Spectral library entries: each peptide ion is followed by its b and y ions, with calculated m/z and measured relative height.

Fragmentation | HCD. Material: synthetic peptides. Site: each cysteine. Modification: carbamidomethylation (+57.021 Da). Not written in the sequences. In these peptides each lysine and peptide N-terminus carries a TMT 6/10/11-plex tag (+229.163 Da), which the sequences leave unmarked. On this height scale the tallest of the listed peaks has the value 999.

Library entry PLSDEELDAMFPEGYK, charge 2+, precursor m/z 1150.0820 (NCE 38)
376.276:500 [y1]
440.307:310 [b2]
527.339:120 [b3]
539.339:160 [y2]
596.361:549 [y3]
642.366:609 [b4]
725.403:60 [y4]
771.409:240 [b5]
822.456:999 [y5]
900.451:390 [b6]
969.524:260 [y6]
1013.535:120 [b7]
1100.565:80 [y7]
1128.562:470 [b8]
1171.602:160 [y8]
1199.599:250 [b9]
1286.629:40 [y9]
1330.640:190 [b10]
1477.708:60 [b11]

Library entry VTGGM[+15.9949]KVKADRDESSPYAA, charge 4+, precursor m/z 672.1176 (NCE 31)
161.092:999 [y2]
324.155:33 [y3]
329.239:76 [b1]
421.208:217 [y4]
430.286:11 [b2]
502.321:43 [b8(3+)]
508.240:22 [y5]
524.815:22 [b6(2+)]
526.000:33 [b9(3+)]
544.329:33 [b4]
564.342:380 [b10(3+)]
574.349:11 [b7(2+)]
654.719:163 [b12(3+)]
665.702:22 [y14(3+)]
697.733:43 [b13(3+)]
726.743:43 [b14(3+)]
755.754:337 [b15(3+)]
786.411:22 [y18(3+)]
788.105:65 [b16(3+)]
819.420:43 [y13(2+)]
842.459:782 [b17(3+)]
846.010:22 [b10(2+)]
866.138:141 [b18(3+)]
995.443:43 [y9]

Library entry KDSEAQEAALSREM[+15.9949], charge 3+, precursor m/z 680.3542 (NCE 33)
166.053:10 [y1]
351.731:140 [b2(2+)]
395.247:10 [b3(2+)]
459.768:80 [b4(2+)]
495.287:50 [b5(2+)]
538.229:20 [y4]
559.316:80 [b6(2+)]
623.838:120 [b7(2+)]
651.313:20 [y5]
659.356:999 [b8(2+)]
694.875:80 [b9(2+)]
722.350:20 [y6]
751.417:20 [b10(2+)]
793.387:30 [y7]
922.430:10 [y8]

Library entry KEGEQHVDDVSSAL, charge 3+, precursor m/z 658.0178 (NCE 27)
132.102:193 [y1]
203.139:483 [y2]
290.171:129 [y3]
358.739:32 [b2(2+)]
377.203:129 [y4]
451.771:64 [b4(2+)]
476.271:32 [y5]
515.800:97 [b5(2+)]
584.330:645 [b6(2+)]
591.298:354 [y6]
633.864:451 [b7(2+)]
691.377:290 [b8(2+)]
748.891:870 [b9(2+)]
798.425:999 [b10(2+)]
841.941:516 [b11(2+)]
885.457:322 [b12(2+)]
920.976:226 [b13(2+)]

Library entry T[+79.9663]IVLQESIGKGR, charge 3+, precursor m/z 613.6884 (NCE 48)
175.119:999 [y1]
232.140:240 [y2]
323.714:230 [y4(2+)]
380.256:200 [y5(2+)]
411.184:440 [b1]
423.772:689 [y6(2+)]
488.293:170 [y7(2+)]
524.268:130 [b2]
552.322:290 [y8(2+)]
608.864:559 [y9(2+)]
623.337:569 [b3]
646.420:420 [y4]
658.398:410 [y10(2+)]
714.940:140 [y11(2+)]
736.421:110 [b4]
759.504:220 [y5]
846.536:619 [y6]
975.578:300 [y7]
1103.637:460 [y8]
1216.721:300 [y9]
1315.790:100 [y10]
1428.874:80 [y11]

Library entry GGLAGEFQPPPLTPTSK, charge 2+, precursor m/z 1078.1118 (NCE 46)
287.192:330 [b1]
344.213:969 [b2]
376.276:210 [y1]
457.297:899 [b3]
463.308:280 [y2]
528.334:769 [b4]
564.355:120 [y3]
585.356:739 [b5]
661.408:440 [y4]
714.398:999 [b6]
762.456:90 [y5]
861.467:140 [b7]
875.540:20 [y6]
972.593:40 [y7]
989.525:80 [b8]
1069.646:20 [y8]

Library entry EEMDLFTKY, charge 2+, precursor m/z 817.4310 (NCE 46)
359.213:290 [b1]
488.255:320 [b2]
539.339:90 [y2]
619.296:110 [b3]
640.387:80 [y3]
734.323:999 [b4]
787.455:40 [y4]
847.407:140 [b5]
900.539:30 [y5]
994.475:50 [b6]
1095.523:10 [b7]

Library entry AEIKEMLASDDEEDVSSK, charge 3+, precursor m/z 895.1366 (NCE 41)
301.207:320 [b1]
376.276:509 [y1]
430.250:849 [b2]
450.800:180 [b4(2+)]
463.308:519 [y2]
515.321:999 [b5(2+)]
543.334:320 [b3]
550.340:809 [y3]
580.841:719 [b6(2+)]
637.383:370 [b7(2+)]
649.408:559 [y4]
672.902:220 [b8(2+)]
716.418:50 [b9(2+)]
764.435:230 [y5]
773.931:170 [b10(2+)]
831.445:250 [b11(2+)]
893.478:110 [y6]
895.966:50 [b12(2+)]
900.592:70 [b4]
960.487:30 [b13(2+)]
1018.001:130 [b14(2+)]
1022.520:110 [y7]
1029.635:110 [b5]
1137.547:80 [y8]
1160.675:80 [b6]
1252.574:40 [y9]
1273.759:40 [b7]
1339.606:40 [y10]
1410.643:30 [y11]

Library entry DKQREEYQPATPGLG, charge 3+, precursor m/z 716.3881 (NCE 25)
189.123:70 [y2]
246.145:20 [y3]
343.198:779 [y4]
345.197:20 [b1]
444.245:80 [y5]
612.335:40 [y7]
622.854:10 [b6(2+)]
704.385:30 [b7(2+)]
768.415:200 [b8(2+)]
852.459:230 [b10(2+)]
902.983:999 [b11(2+)]
980.020:190 [b13(2+)]